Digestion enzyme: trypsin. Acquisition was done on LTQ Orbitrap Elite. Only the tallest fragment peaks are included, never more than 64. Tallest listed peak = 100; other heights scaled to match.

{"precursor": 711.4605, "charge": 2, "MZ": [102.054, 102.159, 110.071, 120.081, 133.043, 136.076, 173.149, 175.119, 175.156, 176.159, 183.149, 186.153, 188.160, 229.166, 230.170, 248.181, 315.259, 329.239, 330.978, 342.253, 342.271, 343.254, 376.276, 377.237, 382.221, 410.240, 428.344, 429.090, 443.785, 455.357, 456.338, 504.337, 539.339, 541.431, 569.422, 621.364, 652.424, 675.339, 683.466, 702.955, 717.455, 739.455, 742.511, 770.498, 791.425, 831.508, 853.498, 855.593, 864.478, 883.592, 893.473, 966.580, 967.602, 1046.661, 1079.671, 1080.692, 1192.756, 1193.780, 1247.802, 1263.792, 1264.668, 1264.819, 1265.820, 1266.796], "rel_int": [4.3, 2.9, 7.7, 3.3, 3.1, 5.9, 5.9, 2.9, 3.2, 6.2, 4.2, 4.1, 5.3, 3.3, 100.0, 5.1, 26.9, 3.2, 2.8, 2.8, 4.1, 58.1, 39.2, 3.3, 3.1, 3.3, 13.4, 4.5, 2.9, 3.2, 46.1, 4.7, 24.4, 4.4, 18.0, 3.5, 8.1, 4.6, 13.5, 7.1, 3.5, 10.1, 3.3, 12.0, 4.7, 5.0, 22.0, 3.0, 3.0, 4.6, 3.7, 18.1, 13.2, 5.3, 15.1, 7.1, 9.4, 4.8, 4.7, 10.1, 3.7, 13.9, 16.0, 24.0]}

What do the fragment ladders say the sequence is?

The precursor has m/z 711.4605 and charge 2+, which gives a neutral mass of 1420.906 Da.

The y ladder begins at 19.018 (water plus a proton) and is read from the C-terminus:
y1 376.276: +357.258 = K(+229.16)
y2 539.339: +163.063 = Y
y3 652.424: +113.085 = L/I
y4 739.455: +87.031 = S
y5 853.498: +114.043 = N
y6 966.580: +113.082 = L/I
y7 1079.671: +113.091 = L/I
Taking the last y ion from MH+ leaves 342.24 = L/I with the terminal +229.16

From the N-terminus, the b series, with one proton (1.007) as its origin:
b1 343.254: +342.247 = L/I with the terminal +229.16
b2 456.338: +113.084 = L/I
b3 569.422: +113.084 = L/I
b4 683.466: +114.044 = N
b5 770.498: +87.032 = S
From the last b ion to the whole peptide (MH+ - H2O): 633.41 = an unassigned stretch

The spectrum matches [+229.1629]-LIINSLYK[+229.1629], whose calculated mass is 1420.906 Da. These steps cannot tell L from I.

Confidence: confident
Explained peaks:
imm(Y): 136.076
whole tag: 230.170
a1: 315.259
b1: 343.254
y1: 376.276
a2: 428.344
b2: 456.338
y2: 539.339
a3: 541.431
b3: 569.422
y3: 652.424
b4: 683.466
y4: 739.455
b5: 770.498
y5: 853.498
y6: 966.580
y7: 1079.671